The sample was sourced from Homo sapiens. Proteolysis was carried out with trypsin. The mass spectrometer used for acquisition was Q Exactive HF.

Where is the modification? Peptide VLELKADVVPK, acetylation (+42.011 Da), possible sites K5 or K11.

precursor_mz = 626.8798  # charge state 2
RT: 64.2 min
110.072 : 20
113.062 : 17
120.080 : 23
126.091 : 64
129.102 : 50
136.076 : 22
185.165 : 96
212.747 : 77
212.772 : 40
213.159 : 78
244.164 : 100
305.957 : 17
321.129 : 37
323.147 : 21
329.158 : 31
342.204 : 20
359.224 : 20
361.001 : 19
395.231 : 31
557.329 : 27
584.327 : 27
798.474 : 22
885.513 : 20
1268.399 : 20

Placement on K5 fits y2 at 244.164 and y5 at 557.329; placement on K11 does not. K5 is the modified position, so the peptide reads VLELK(ac)ADVVPK.

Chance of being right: 99%
Annotation: {"y2": 244.164, "y5": 557.329, "y7": 798.474, "b2": 213.159, "b3": 342.204, "y1-18": 129.102, "a2": 185.165, "immonium K(ac)-17": 126.091}